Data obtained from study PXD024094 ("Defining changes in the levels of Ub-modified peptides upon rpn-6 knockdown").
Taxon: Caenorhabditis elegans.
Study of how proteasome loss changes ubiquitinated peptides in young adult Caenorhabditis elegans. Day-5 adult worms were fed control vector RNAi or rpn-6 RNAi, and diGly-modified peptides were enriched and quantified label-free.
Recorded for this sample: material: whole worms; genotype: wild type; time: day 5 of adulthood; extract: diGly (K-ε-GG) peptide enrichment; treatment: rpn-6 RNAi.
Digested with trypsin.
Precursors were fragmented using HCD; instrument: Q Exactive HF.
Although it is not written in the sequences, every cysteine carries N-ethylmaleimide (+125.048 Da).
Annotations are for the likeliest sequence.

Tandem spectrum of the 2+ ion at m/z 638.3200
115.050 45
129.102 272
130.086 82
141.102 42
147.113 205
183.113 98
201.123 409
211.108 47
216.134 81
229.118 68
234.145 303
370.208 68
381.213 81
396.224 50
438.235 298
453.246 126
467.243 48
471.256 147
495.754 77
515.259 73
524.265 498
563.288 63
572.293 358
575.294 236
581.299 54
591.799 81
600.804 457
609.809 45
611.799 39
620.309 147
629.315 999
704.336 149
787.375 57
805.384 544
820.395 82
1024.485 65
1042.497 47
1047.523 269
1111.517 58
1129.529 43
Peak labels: 147.113 y1 +K; 234.145 y2 +S; 381.213 y3 +F; 438.235 y4 +G; 575.294 y5 +H; 704.336 y6 +E; 805.384 y7 +T; 1047.523 y8 +K(+114.04); 524.265 y8²⁺; 229.118 b2 +EV; 471.256 b3 +K(+114.04); 1042.497 b8; 1129.529 b9 +S; 129.102 y1-H2O; 130.086 y1-NH3; 216.134 y2-H2O; 787.375 y7-H2O; 515.259 y8-H2O²⁺; 211.108 b2-H2O; 453.246 b3-H2O; 820.395 b6-H2O; 1024.485 b8-H2O; 1111.517 b9-H2O; 201.123 a2; 629.315 precursor-H2O²⁺
Candidate: EVK(+114.04)TEHGFSK (prob. 99%)
PTMs: a diglycine remnant of ubiquitin on K3
Theoretical neutral mass: 1274.6255 Da
Error: -0.1 ppm
Matched intensity: 76%
Bond coverage: 8 of 9
Protein: Stress-induced protein 1 (sip-1, Q20363)
Position in protein: 83-92
Precursor neutral mass: 1274.625 Da
Peptide ends: one end was not made by the enzyme
Residues whose order the peaks leave open: E1-V2